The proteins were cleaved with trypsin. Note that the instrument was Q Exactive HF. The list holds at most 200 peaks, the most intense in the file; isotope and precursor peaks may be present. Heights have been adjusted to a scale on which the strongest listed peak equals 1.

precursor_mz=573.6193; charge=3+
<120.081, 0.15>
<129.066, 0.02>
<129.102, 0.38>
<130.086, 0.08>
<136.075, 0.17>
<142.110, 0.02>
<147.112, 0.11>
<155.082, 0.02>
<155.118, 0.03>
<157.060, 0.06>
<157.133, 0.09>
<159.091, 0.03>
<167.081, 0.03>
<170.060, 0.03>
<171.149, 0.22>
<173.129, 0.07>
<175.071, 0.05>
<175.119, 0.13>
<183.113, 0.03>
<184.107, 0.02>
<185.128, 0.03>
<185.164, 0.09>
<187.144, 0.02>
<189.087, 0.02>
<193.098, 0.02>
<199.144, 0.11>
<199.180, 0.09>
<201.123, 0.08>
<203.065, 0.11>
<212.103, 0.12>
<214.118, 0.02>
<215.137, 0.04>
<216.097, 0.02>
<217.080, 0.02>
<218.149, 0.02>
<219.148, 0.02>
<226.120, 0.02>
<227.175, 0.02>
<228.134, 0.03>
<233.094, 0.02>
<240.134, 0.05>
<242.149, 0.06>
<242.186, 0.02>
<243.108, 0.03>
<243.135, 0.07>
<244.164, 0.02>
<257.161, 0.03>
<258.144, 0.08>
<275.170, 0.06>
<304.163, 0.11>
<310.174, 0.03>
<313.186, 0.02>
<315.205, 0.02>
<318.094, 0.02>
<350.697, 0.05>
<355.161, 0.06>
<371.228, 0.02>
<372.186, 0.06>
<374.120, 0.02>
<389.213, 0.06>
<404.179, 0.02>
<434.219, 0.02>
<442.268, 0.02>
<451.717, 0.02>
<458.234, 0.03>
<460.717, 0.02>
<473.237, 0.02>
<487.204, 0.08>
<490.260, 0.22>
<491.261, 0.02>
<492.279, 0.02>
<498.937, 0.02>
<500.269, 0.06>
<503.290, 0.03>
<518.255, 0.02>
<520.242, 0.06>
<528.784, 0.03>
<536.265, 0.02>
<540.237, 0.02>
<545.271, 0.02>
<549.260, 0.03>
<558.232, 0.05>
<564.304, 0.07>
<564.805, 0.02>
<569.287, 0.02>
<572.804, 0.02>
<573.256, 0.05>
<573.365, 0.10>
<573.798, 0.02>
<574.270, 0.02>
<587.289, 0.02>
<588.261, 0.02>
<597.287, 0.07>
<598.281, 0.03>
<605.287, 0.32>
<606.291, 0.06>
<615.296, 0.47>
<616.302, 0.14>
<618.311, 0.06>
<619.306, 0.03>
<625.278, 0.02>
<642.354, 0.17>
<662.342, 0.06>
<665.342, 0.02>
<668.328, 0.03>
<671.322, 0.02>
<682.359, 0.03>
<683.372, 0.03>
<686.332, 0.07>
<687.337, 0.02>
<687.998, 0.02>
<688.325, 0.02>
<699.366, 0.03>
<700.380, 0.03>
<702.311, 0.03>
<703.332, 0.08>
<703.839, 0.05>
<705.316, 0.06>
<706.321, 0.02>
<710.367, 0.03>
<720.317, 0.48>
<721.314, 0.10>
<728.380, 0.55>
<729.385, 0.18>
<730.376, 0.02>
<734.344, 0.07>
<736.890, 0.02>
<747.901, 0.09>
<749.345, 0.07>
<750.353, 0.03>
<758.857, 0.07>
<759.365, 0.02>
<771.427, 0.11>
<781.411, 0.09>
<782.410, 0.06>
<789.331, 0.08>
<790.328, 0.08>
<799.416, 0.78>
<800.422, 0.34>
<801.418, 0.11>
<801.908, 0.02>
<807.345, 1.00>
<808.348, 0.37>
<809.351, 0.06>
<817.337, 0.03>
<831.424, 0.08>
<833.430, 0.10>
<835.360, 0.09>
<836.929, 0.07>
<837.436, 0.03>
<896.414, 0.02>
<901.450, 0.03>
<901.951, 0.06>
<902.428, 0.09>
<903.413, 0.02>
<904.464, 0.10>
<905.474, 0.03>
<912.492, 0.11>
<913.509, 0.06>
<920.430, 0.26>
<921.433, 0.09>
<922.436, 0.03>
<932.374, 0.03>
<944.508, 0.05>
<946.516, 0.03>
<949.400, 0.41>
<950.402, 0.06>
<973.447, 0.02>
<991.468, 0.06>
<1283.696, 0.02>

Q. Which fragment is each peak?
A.
- y1-H2O, 129.102
- y1-NH3, 130.086
- y1, 147.112
- IA-CO internal, 157.133
- LS-CO internal, 173.129
- SD-CO internal, 175.071
- LS-H2O internal, 183.113
- IA internal, 185.128
- DT-CO internal, 189.087
- LS internal, 201.123
- SD internal, 203.065
- LE-CO internal, 215.137
- TN internal, 216.097
- DT internal, 217.080
- b2, 242.186
- NQ internal, 243.108
- LE internal, 243.135
- y2-H2O, 257.161
- y2-NH3, 258.144
- y2, 275.170
- SDD internal, 318.094
- b3, 371.228
- y3-NH3, 372.186
- EED internal, 374.120
- y3, 389.213
- y7++, 404.179
- y8-H2O++, 451.717
- y8++, 460.717
- y4-NH3, 473.237
- LEED internal, 487.204
- y4, 490.260
- y4 iso1, 491.261
- b4, 500.269
- y5-NH3, 588.261
- b5-H2O, 597.287
- y5, 605.287
- y5 iso1, 606.291
- b5, 615.296
- b5 iso1, 616.302
- a6, 700.380
- b6-H2O, 710.367
- y6, 720.317
- y6 iso1, 721.314
- b6, 728.380
- b6 iso1, 729.385
- a7, 771.427
- b7-H2O, 781.411
- b7-H2O iso1, 782.410
- y7-H2O, 789.331
- y7-H2O iso1, 790.328
- b7, 799.416
- b7 iso1, 800.422
- b7 iso2, 801.418
- y7, 807.345
- y7 iso1, 808.348
- y7 iso2, 809.351
- b8, 912.492
- y8, 920.430
- y8 iso1, 921.433
- y8 iso2, 922.436
- y9-H2O, 973.447
- y9, 991.468

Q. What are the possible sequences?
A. {"KLEEDIALSDDTNQK": "99%"}

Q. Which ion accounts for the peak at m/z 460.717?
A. Identity of m/z 460.717: y8++ - the last 8 residues (LSDDTNQK), charge 2+.

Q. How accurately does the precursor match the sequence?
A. From the calculated m/z, 573.6196, an error of -0.6 ppm follows.

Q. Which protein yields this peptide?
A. Myosin heavy chain, non-muscle (A0A7M7PWB7), residues 993 to 1007 (other genes whose proteins hold it: 3).

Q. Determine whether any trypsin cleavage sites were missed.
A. 1; cleavage was missed after K1.